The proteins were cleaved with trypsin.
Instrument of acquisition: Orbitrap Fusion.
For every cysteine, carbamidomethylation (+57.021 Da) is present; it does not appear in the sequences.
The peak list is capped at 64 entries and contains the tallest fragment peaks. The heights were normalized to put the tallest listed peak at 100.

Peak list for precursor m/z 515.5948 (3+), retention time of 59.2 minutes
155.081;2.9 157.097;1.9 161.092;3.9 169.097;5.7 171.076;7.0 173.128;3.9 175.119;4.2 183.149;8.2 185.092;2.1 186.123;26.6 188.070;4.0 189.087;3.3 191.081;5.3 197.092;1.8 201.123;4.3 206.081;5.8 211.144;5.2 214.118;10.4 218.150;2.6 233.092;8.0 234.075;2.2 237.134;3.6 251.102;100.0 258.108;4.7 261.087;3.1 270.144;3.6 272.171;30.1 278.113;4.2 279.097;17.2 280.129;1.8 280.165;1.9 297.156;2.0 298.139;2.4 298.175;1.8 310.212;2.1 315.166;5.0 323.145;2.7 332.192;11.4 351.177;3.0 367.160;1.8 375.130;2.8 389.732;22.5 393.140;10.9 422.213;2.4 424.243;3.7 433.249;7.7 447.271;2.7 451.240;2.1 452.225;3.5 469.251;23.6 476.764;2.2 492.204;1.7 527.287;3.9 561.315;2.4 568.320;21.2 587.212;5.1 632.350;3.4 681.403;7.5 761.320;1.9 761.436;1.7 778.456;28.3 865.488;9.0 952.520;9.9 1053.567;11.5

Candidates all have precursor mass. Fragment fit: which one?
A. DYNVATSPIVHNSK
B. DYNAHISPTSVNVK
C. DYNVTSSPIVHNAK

DYNVTSSPIVHNAK (C). Matches (b and y ions) = 5 for A, 2 for B and 16 for C.

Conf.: 99%
Identified fragments: y2 = 218.150 | y3 = 332.192 | y4 = 469.251 | y5 = 568.320 | y6 = 681.403 | y7 = 778.456 | y7^2 = 389.732 | y8 = 865.488 | y8^2 = 433.249 | y9 = 952.520 | y9^2 = 476.764 | y10 = 1053.567 | y10^2 = 527.287 | b2 = 279.097 | b3 = 393.140 | b4 = 492.204 | y2-17 = 201.123 | y3-17 = 315.166 | y4-18 = 451.240 | y4-17 = 452.225 | y7-17 = 761.436 | y8-18^2 = 424.243 | b2-18 = 261.087 | b3-18 = 375.130 | a2 = 251.102 | internal SP-28 = 157.097 | internal TS-28 = 161.092 | internal TS-18 = 171.076 | internal PI-28 = 183.149 | internal SP = 185.092 | internal NV-28 = 186.123 | internal TS = 189.087 | internal PI = 211.144 | internal NV = 214.118 | internal VH = 237.134 | internal YN = 278.113 | internal SPI-18 = 280.165 | internal SPI = 298.175 | internal PIV = 310.212 | internal HNA = 323.145 | internal VHN = 351.177 | internal VHNA = 422.213 | internal PIVH = 447.271 | internal PIVHN = 561.315 | internal PIVHNA = 632.350